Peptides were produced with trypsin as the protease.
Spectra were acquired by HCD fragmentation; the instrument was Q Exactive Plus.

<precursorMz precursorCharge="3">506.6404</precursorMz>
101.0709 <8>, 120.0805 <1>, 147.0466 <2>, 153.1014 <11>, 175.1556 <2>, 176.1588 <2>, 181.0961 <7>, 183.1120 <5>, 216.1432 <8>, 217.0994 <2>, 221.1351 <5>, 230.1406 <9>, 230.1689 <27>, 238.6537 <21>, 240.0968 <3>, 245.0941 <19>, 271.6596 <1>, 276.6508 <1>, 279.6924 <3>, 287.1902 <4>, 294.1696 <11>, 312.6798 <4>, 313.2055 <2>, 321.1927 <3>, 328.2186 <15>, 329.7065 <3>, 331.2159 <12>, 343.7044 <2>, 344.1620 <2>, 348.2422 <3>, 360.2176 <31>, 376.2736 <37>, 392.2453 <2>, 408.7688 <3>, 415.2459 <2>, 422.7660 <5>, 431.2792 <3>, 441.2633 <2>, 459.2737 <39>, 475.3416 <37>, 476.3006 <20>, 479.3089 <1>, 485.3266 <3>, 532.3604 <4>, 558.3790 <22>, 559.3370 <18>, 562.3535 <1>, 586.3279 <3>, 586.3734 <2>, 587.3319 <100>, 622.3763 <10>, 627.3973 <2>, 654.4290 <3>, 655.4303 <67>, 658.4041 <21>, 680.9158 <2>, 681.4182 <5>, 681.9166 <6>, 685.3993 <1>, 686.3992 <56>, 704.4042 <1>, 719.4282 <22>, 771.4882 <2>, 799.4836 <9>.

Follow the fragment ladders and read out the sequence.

For precursor m/z 506.6404 and charge 3+: neutral mass 1516.899 Da.

From a start of water plus a proton (19.018), the y ions read from the C-terminal end:
y1 376.2736: +357.2558 = K(+229.16)
y2 475.3416: +99.0680 = V
y3 622.3763: +147.0347 = M(+15.99)
y4 719.4282: +97.0519 = P
What remains between the final y ion and the whole peptide (MH+)? 798.48 = residues left unassigned

b series, N-terminal residue first, counted from a proton (1.007):
b1 331.2159: +330.2086 = T with the terminal +229.16
b2 459.2737: +128.0578 = Q
b3 587.3319: +128.0582 = Q
b4 686.3992: +99.0673 = V
b5 799.4836: +113.0844 = L/I

Result: [TMT6plex]-TQQVIPM[Oxidation]VK[TMT6plex], 1516.905 Da (calculated). Caveat: nothing in these steps tells L from I.

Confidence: 99%
Annotated peaks:
587.3319  b3
655.4303  y4-CH4SO
686.3992  b4
459.2737  b2
376.2736  y1
475.3416  y2
360.2176  y4^2+
230.1689  tag ion
558.3790  y3-CH4SO
719.4282  y4
658.4041  a4
245.0941  PM[Oxidation] internal
559.3370  a3
328.2186  y4-CH4SO^2+
331.2159  b1
622.3763  y3
799.4836  b5
101.0709  Imm-Q
431.2792  a2
217.0994  PM[Oxidation]-CO internal
771.4882  a5
344.1620  PM[Oxidation]V internal
441.2633  b2-H2O